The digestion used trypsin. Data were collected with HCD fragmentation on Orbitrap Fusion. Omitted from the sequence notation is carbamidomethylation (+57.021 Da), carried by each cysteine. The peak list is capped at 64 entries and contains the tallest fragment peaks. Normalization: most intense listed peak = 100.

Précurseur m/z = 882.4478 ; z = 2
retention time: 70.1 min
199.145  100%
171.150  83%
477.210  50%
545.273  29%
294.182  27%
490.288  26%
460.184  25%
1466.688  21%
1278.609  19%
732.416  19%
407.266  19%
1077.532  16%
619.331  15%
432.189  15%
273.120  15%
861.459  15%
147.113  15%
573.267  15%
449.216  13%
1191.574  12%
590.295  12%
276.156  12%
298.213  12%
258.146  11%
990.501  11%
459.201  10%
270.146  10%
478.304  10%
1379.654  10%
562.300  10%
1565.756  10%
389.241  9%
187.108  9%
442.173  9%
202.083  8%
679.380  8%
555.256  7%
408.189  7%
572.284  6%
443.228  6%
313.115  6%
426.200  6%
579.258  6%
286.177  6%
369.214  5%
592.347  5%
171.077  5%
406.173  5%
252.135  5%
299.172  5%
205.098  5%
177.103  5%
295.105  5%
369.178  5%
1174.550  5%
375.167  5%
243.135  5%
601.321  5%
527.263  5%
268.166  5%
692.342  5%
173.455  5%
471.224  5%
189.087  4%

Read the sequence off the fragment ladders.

Given a precursor m/z of 882.4478 and a charge of 2+, the neutral mass equals 1762.881 Da.

Series: y; read from: C-terminus; start: water plus a proton (19.018):
y1 147.113: +128.095 = K
y2 276.156: +129.043 = E
y3 389.241: +113.085 = L/I
y4 490.288: +101.047 = T
y5 619.331: +129.043 = E
y6 732.416: +113.085 = L/I
y7 861.459: +129.043 = E
y8 990.501: +129.042 = E
y9 1077.532: +87.031 = S
y10 1191.574: +114.042 = N
y11 1278.609: +87.035 = S
y12 1379.654: +101.045 = T
y13 1466.688: +87.034 = S
y14 1565.756: +99.068 = V
Gap between the last y ion and the whole peptide (MH+): 198.13 = possibly V + V

Start at 1.007 (a proton) and follow the b series from the N-terminus:
b2 199.145: +198.138 = possibly V + V
b3 298.213: +99.068 = V

Together the steps give (198.138 Da)VSTSNSEELETLEK, with each open stretch written as its mass. Any L could be I.

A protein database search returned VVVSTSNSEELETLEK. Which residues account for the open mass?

198.138 Da is VV, whose residues add up to 198.137.
Its calculated mass is 1762.884 Da, and the precursor gives 1762.881.

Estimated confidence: confident, 99%
Annotated peaks:
199.15  b2+
171.15  a2+
490.29  y4+
1466.69  y13+
1278.61  y11+
732.42  y6+
1077.53  y9+
619.33  y5+
861.46  y7+
147.11  y1+
1191.57  y10+
276.16  y2+
298.21  b3+
258.15  y2-H2O+
990.50  y8+
1379.65  y12+
1565.76  y14+
389.24  y3+
187.11  internal-VS
202.08  internal-SN
286.18  internal-VVS
171.08  internal-ST-H2O
1174.55  y10-NH3+
243.14  internal-EL
601.32  y5-H2O+
268.17  internal-VVS-H2O
189.09  internal-ST